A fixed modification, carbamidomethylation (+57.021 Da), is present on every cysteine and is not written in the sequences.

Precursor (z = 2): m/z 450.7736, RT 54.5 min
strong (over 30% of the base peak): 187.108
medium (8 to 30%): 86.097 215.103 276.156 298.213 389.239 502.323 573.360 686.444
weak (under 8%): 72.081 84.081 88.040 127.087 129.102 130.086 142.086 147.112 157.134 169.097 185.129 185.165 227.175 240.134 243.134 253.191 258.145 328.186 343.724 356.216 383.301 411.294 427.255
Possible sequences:
1) DVLAIIEK | almost certain
Calculated mass: 899.5328 Da
Matched intensity: 94%
Cleavages seen: 6 of 7
Precursor neutral mass: 899.533 Da
Residues the ladder does not order: D1-V2
Ion assignments: 147.112 is y(1) | 276.156 is y(2) | 389.239 is y(3) | 502.323 is y(4) | 573.360 is y(5) | 686.444 is y(6) | 343.724 is y(6)(2+) | 215.103 is b(2) | 328.186 is b(3) | 129.102 is y(1)-H2O | 130.086 is y(1)-NH3 | 258.145 is y(2)-H2O | 88.040 is a(1) | 187.108 is a(2) | 157.134 is internal-LA-CO | 185.129 is internal-LA | 227.175 is internal-II | 243.134 is internal-IE | 298.213 is internal-LAI | 356.216 is internal-IIE | 411.294 is internal-LAII | 427.255 is internal-AIIE | 72.081 is Imm-V | 84.081 is Imm-K-NH3 | 86.097 is Imm-L/I

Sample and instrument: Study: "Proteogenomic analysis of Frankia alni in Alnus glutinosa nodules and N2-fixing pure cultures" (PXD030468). The sample was taken from Frankia alni. The peptides result from digestion with trypsin. Source instrument: Q Exactive HF.